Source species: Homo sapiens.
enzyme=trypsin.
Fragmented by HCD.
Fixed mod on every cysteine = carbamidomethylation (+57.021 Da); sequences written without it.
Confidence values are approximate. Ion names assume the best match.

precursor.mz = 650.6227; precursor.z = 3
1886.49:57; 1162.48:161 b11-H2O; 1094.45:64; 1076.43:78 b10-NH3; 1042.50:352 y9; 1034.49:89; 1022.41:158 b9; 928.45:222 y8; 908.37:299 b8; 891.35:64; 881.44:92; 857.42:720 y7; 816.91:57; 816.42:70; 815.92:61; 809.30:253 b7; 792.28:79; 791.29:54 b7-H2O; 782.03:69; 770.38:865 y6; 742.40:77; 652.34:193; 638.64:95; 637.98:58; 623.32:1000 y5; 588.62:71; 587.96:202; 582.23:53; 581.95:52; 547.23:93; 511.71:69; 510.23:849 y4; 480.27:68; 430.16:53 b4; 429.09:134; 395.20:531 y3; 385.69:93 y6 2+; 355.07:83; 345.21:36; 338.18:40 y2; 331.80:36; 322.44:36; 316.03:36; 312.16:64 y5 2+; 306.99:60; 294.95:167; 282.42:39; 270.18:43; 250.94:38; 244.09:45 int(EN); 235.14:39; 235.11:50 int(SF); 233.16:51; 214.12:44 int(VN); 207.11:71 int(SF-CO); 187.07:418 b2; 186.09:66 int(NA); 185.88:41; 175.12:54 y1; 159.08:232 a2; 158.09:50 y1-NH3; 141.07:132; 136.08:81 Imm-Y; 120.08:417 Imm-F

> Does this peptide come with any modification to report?
None.

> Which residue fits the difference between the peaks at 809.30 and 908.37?
With a residue mass of 99.07, valine (V) matches the gap of 99.07.

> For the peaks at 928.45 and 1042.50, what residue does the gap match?
The gap equals 114.05 and corresponds to asparagine (N), which has a residue mass of 114.04.

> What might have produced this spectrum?
GEENTDYVNASFIDGYR
Match confidence: 0.99